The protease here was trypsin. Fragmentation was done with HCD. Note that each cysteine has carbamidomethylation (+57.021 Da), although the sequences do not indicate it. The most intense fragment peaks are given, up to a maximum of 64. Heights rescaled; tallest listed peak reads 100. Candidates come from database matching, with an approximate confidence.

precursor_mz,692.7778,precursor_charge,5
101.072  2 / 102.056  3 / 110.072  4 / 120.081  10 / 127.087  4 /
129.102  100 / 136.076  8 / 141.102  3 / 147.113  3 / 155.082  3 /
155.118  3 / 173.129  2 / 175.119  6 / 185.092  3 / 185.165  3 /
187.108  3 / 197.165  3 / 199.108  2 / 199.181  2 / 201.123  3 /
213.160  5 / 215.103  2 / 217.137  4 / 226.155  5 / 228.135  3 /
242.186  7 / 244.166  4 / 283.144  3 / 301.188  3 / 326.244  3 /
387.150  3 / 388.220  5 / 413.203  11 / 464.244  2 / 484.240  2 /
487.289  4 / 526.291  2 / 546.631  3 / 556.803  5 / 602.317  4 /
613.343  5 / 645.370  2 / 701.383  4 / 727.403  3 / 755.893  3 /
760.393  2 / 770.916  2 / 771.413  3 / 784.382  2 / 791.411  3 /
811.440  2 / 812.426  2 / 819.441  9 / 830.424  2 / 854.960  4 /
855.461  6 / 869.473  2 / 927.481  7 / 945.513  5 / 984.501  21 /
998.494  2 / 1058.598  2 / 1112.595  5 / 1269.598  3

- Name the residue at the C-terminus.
  Lysine, i.e. K.

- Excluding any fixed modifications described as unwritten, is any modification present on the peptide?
  No.

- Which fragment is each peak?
  immonium E 102.056 | y1-H2O+ 129.102 | b3-H2O++ 141.102 | y1+ 147.113 | b4-NH3++ 199.108 | y2-H2O+ 226.155 | b2+ 242.186 | y2+ 244.166 | y3+ 301.188 | int. GDVD 387.150 | y4+ 388.220 | int. PSLD 413.203 | y9++ 464.244 | y10-NH3++ 484.240 | y5+ 487.289 | int. PSLDI 526.291 | y16+++ 546.631 | y11++ 556.803 | y6+ 602.317 | y12++ 613.343 | y7+ 701.383 | b7+ 727.403 | b15++ 755.893 | y15++ 770.916 | y15++ 13C 771.413 | y16++ 819.441 | y8+ 830.424 | y17++ 854.960 | y17++ 13C 855.461 | y9+ 927.481 | y10+ 984.501 | y11+ 1112.595

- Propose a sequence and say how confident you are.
  LKGDVDVSGPKLEGDIKAPSLDIKGPEVDVSGPK
Confidence in the match: near certain, 99%

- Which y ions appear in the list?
  y1, y2, y3, y4, y5, y6, y7, y8, y9, y10, y11, y12, y15, y16 and y17.

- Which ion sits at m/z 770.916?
  m/z 770.916 is labelled y15++, which refers to the last 15 residues (SLDIKGPEVDVSGPK), charge 2+.

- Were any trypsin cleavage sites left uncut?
  4 (after K2, K11, K17 and K24).

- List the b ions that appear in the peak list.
  b2, b7 and b15.